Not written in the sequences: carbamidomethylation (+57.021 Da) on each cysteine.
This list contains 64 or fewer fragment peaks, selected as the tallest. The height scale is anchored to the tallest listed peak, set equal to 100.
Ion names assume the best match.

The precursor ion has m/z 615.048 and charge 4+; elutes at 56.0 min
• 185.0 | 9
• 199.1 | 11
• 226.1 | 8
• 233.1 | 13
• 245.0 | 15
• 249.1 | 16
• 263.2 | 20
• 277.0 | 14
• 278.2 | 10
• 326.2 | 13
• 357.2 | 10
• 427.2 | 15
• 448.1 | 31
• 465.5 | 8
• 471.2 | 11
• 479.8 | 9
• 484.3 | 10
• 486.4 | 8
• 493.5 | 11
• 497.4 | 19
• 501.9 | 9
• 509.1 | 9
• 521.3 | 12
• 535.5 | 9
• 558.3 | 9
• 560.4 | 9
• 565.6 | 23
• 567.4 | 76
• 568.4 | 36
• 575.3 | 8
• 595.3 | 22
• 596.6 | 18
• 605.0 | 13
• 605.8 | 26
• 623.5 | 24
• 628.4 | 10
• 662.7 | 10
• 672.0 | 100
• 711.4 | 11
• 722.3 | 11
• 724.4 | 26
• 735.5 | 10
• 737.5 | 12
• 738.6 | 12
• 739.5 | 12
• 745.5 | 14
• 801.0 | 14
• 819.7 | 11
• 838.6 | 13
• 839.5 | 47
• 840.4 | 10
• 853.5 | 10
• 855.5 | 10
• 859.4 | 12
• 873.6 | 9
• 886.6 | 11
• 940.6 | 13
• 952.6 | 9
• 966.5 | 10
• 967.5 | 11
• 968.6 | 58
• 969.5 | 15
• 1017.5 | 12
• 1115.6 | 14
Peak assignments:
- 226.1: y2
- 263.2: b2-NH3 or b4++
- 357.2: y3
- 427.2: b3
- 558.3: b9++
- 567.4: a5
- 595.3: b5
- 623.5: y11++
- 672.0: y12++
- 722.3: y6
- 724.4: b6
- 745.5: y13++
- 839.5: b7
- 840.4: b7 M+1
- 859.4: y7
- 967.5: y17++
- 968.6: b8
- 969.5: b8 M+1
- 1017.5: y9
- 1115.6: b9
Top candidate: LR(+10.01)FPAEDEFPDLSAHNNHMAK(+8.01)
Conf.: 99%
Competing matches: -
Monoisotopic mass: 2456.1662 Da
Intensity explained: 47%
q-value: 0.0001
Protein match: Creatine kinase B-type (CKB, P12277)
Position in protein: 12-32
Measured neutral mass: 2456.163 Da

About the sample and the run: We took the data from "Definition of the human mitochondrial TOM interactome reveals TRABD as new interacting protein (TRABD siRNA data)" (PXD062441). The sample material stems from Homo sapiens. The peptides result from digestion with trypsin. Fragment spectra were generated by HCD and measured on Orbitrap Ascend. Fragment masses are of low resolution, good to about 0.5 m/z.